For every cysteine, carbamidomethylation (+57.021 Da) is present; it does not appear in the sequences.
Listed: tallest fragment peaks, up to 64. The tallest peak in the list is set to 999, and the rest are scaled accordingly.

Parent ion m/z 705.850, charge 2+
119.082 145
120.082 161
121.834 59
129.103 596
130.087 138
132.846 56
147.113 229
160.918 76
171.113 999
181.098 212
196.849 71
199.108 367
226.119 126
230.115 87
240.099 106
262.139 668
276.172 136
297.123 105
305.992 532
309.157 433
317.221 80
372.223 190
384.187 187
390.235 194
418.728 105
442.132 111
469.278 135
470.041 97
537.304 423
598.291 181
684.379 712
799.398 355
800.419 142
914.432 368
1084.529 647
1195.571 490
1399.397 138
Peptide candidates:
1. PTQGIDDFFKDK (confidence 99%)
Formula: C64H95N15O21 | Calculated monoisotopic mass: 1409.6827 Da | Backbone bonds with an ion: 10 of 11 | Source protein: Cytochrome P450 4F12 (CYP4F12, Q9HCS2) | Location: 279-290 | Precursor neutral mass: 1409.685 Da | Residues whose order the peaks leave open: P1-T2
Marked peaks:
120.082	F immonium
129.103	y1-H2O
130.087	y1-NH3
147.113	y1
171.113	a2
181.098	b2-H2O
199.108	b2
230.115	TQ internal
262.139	y2
276.172	FK internal
309.157	b3-H2O
372.223	y3-H2O
384.187	b4
390.235	y3
537.304	y4
598.291	y10-NH3²⁺
684.379	y5
799.398	y6
914.432	y7
1084.529	y9
1195.571	y10-NH3

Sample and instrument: The origin of the sample is Homo sapiens. The fragments were produced by HCD.